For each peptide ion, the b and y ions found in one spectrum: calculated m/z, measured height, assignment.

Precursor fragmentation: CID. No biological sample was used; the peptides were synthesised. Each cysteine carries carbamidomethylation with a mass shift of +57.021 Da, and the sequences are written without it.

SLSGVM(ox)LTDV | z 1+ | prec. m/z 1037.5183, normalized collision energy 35
334.16	2	y3
345.18	1	b4
444.25	3	b5
447.24	1	y4
591.28	14	b6
594.28	34	y5
693.35	3	y6
704.36	32	b7
750.37	7	y7
805.41	35	b8
837.40	52	y8
920.44	100	b9
950.49	2	y9

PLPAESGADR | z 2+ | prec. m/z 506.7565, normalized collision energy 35
175.12	2	y1
211.14	25	b2
253.12	1	y5 2+
290.15	1	y2
308.20	1	b3
317.64	1	y6 2+
353.16	1	y7 2+
361.18	1	y3
379.23	1	b4
401.69	79	y8 2+
418.20	2	y4
458.23	4	y9 2+
595.31	1	b6
634.28	4	y6
652.33	1	b7
705.32	2	y7
723.37	1	b8
802.37	100	y8
838.39	1	b9
915.45	1	y9

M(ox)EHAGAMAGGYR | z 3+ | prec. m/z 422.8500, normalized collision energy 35
169.59	1	y2 2+
175.12	1	y1
198.11	1	y3 2+
226.62	6	y4 2+
243.09	1	b4 2+
262.13	27	y5 2+
271.61	1	b5 2+
277.09	1	b2
307.12	3	b6 2+
327.66	11	y6 2+
338.18	5	y2
363.17	3	y7 2+
372.64	41	b7 2+
395.20	24	y3
408.16	70	b8 2+
414.14	3	b3
436.67	9	b9 2+
452.23	100	y4
465.18	3	b10 2+
485.18	1	b4
495.73	4	y10 2+
523.26	48	y5
542.20	1	b5
546.72	1	b11 2+
560.25	1	y11 2+
613.24	17	b6
654.30	2	y6
725.34	1	y7
744.28	26	b7
782.36	1	y8
815.32	3	b8
929.36	1	b10

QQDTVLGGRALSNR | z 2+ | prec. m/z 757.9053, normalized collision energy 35
257.12	1	b2
289.16	1	y2
372.15	1	b3
376.19	2	y3
387.22	1	y7 2+
415.73	1	y8 2+
472.28	1	y9 2+
473.20	1	b4
478.25	1	b9 2+
489.28	2	y4
560.32	6	y5
570.31	1	b11 2+
572.27	100	b5
572.33	100	y11 2+
613.83	1	b12 2+
629.85	12	y12 2+
670.85	3	b13 2+
685.35	2	b6
693.88	4	y13 2+
716.42	1	y6
742.37	2	b7
773.44	1	y7
799.39	1	b8
830.46	2	y8
943.54	1	y9
955.50	2	b9
1026.53	2	b10
1042.61	1	y10
1139.62	1	b11
1143.66	2	y11
1226.65	1	b12
1258.69	1	y12
1340.69	5	b13
1386.74	1	y13

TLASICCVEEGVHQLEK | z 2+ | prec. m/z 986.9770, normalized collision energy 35
373.21	5	b4
389.24	11	y3
470.25	13	y8 2+
486.29	7	b5
517.30	17	y4
534.77	2	y9 2+
584.30	9	y10 2+
646.32	8	b6
654.36	50	y5
664.32	10	y11 2+
744.33	21	y12 2+
753.43	13	y6
800.88	13	y13 2+
806.35	5	b7
810.45	54	y7
844.39	44	y14 2+
849.40	13	b15 2+
879.91	100	y15 2+
905.42	14	b8
913.92	27	b16 2+
936.45	20	y16 2+
939.49	36	y8
1034.46	9	b9
1068.53	65	y9
1163.51	7	b10
1167.60	22	y10
1220.53	6	b11
1319.60	8	b12
1327.63	49	y11
1456.66	25	b13
1487.66	94	y12
1584.71	15	b14
1600.75	15	y13
1687.78	6	y14
1697.80	17	b15
1758.81	1	y15
1826.84	10	b16

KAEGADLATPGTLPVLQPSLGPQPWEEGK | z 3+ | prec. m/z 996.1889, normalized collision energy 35
329.18	1	b3
333.18	1	y3
343.18	1	b7 2+
373.18	1	y6 2+
386.20	1	b4
429.22	1	b9 2+
437.21	1	y7 2+
457.24	1	b5
462.22	3	y4
477.75	1	b10 2+
485.74	1	y8 2+
506.26	1	b11 2+
514.25	1	y9 2+
556.78	1	b12 2+
570.79	3	y10 2+
572.27	2	b6
613.32	3	b13 2+
614.30	2	y11 2+
648.30	2	y5
661.85	2	b14 2+
662.83	49	y12 2+
685.35	2	b7
711.39	12	b15 2+
726.86	6	y13 2+
745.35	23	y6
756.39	9	b8
767.93	15	b16 2+
783.40	6	y14 2+
831.96	52	b17 2+
832.94	4	y15 2+
857.44	30	b9
873.41	3	y7
880.48	4	b18 2+
881.46	25	y16 2+
924.00	5	b19 2+
938.00	4	y17 2+
954.49	3	b10
970.46	22	y8
980.54	16	b20 2+
988.53	1	y18 2+
1011.51	1	b11
1017.04	1	y19 2+
1027.48	47	y9
1057.58	1	b22 2+
1065.57	38	y20 2+
1112.56	8	b12
1116.09	5	y21 2+
1121.61	25	b23 2+
1140.57	7	y10
1151.61	1	y22 2+
1170.13	1	b24 2+
1208.15	5	y23 2+
1225.64	36	b13
1227.60	7	y11
1263.17	6	b25 2+
1322.70	1	b14
1324.65	100	y12
1327.69	14	b26 2+
1421.76	8	b15
1429.73	1	y28 2+
1452.71	12	y13
1534.85	7	b16
1565.80	4	y14
1662.91	19	b17
1664.86	1	y15
1759.96	1	b18
1761.92	5	y16
1846.99	1	b19
1875.00	1	y17
1960.07	1	b20